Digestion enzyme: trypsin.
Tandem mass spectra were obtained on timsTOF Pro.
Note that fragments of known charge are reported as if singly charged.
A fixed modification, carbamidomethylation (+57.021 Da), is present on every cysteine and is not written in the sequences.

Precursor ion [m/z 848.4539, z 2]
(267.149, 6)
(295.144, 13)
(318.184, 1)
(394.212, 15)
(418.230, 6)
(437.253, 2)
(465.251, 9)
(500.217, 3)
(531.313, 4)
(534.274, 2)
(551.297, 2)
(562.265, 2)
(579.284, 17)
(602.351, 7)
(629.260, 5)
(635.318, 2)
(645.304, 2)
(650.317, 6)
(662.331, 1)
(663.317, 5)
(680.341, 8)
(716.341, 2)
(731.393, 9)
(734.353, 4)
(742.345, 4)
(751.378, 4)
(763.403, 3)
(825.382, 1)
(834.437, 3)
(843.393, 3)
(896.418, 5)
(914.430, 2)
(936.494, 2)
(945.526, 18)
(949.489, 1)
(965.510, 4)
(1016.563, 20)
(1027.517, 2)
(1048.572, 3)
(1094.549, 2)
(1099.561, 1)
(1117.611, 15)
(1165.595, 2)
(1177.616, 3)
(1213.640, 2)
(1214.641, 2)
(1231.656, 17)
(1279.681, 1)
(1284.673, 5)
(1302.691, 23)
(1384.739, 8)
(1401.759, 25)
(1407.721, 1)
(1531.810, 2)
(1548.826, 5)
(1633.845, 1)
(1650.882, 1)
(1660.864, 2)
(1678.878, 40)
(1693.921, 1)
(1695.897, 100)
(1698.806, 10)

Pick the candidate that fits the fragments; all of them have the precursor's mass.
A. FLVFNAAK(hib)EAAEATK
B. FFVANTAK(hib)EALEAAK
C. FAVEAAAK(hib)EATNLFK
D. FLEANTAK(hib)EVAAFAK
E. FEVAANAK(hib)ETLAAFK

Choice B (FFVANTAK(hib)EALEAAK).

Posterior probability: 90%
Marked peaks: 267.149 is a2, 295.144 is b2, 394.212 is b3, 418.230 is y4, 437.253 is a4, 465.251 is b4, 531.313 is y5, 562.265 is b5-NH3, 602.351 is y6, 662.331 is b6-H2O, 663.317 is b6-NH3, 680.341 is b6, 731.393 is y7, 734.353 is b7-NH3, 751.378 is b7, 945.526 is y8, 965.510 is b8, 1016.563 is y9, 1094.549 is b9, 1117.611 is y10, 1165.595 is b10, 1213.640 is y11-H2O, 1214.641 is y11-H2O isotope, 1231.656 is y11, 1284.673 is y12-H2O, 1302.691 is y12, 1384.739 is y13-NH3, 1401.759 is y13, 1407.721 is b12, 1531.810 is y14-NH3, 1548.826 is y14, 1695.897 is p